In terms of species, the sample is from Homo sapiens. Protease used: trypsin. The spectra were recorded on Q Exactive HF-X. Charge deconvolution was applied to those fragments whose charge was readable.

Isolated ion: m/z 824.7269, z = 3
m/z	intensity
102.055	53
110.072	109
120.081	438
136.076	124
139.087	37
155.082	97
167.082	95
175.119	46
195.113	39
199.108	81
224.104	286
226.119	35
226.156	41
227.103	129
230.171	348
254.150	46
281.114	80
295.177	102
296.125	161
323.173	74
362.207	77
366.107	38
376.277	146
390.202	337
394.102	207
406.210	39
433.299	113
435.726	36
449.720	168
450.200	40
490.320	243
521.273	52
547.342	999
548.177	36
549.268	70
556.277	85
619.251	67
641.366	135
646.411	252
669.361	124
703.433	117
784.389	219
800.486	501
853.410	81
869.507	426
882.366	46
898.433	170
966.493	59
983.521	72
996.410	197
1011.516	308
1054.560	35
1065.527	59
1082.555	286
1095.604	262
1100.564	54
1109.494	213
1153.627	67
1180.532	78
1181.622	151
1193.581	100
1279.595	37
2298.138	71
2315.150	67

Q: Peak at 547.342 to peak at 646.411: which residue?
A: The distance between the peaks is 99.069, which fits the residue mass of valine (V), 99.068.

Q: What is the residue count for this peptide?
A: 19 residues.

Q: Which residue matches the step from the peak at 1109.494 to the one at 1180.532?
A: Subtraction gives 71.038, which matches the residue mass of alanine (A) (71.037).

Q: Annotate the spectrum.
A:
y4 547.342
y7 800.486
y8-H3PO4 869.507
intact tag 230.171
b1 390.202
b7-H3PO4 1011.516
b8-H3PO4 1082.555
y10-H3PO4 1095.604
y5 646.411
y3 490.320
b5-H3PO4 784.389
b7 1109.494
PES(+79.97) internal 394.102
b6 996.410
b6-H3PO4 898.433
b9-H3PO4 1181.622
y1 376.277
PE internal 227.103
b4-H3PO4 669.361
y6 703.433
y2 433.299
y10 1193.581
PG internal 155.082
b3-H3PO4 556.277
PE-CO internal 199.108
b8 1180.532
a1 362.207
Imm-E 102.055
b5 882.366
PGV internal 254.150
b9 1279.595
PES(+79.97)PG internal 548.177

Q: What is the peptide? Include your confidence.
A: (+229.16)-C(+57.02)PS(+79.97)LDNLAVPES(+79.97)PGVGGGK(+229.16) - 0.99

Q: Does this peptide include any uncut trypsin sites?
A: None present.

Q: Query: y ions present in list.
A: y1, y2, y3, y4, y5, y6, y7 and y10.

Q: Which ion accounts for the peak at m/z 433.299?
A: The peak at m/z 433.299 is y2: the last 2 residues (GK), charge 1+.